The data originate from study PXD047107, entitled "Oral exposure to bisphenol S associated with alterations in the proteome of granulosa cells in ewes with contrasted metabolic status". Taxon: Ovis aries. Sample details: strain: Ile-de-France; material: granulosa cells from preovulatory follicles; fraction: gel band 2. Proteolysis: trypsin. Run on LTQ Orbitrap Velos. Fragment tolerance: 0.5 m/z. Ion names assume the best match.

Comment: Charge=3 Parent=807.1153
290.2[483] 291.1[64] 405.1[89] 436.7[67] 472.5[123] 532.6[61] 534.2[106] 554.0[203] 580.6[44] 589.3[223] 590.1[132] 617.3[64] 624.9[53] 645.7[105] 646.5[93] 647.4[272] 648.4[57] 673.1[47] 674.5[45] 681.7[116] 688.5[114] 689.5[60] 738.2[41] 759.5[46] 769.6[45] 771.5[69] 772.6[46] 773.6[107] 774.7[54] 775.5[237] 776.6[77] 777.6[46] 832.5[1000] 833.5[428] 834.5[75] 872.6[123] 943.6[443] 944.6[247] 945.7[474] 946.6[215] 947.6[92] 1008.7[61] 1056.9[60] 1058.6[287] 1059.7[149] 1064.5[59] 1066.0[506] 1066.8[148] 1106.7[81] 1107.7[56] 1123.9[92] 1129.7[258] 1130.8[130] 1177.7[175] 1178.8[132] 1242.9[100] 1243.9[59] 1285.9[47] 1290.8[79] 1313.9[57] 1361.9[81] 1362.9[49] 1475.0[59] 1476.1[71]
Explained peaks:
832.5	y7
1066.0	b20++
290.2	y2
945.7	y8
943.6	b9 or b18++
833.5	y7 isotope
1058.6	y9
647.4	y5
1129.7	y10
775.5	y6
589.3	b11++
946.6	y8 isotope
554.0	b10++
1177.7	b11
1059.7	y9 isotope
1178.8	b11 isotope
1130.8	y10 isotope
472.5	b9++
872.6	b8
681.7	b13++
688.5	b6
773.6	a7
534.2	y4
1242.9	y11
1361.9	b13
1106.7	b10
1290.8	b12
776.6	y6 isotope
617.3	b5
689.5	b6 isotope
1475.0	b14
1243.9	y11 isotope
1313.9	y12
1107.7	b10 isotope
1362.9	b13 isotope
580.6	b11-H2O++
738.2	b14++
Candidate sequences:
1. RPYTVAIAAYALALLGKLEDDR [0.99]
Calculated mass: 2418.3271 Da
Precursor error: -1.2 ppm
Residues whose order the peaks leave open: R1-V5, I7-A8, E19-D20, D21-R22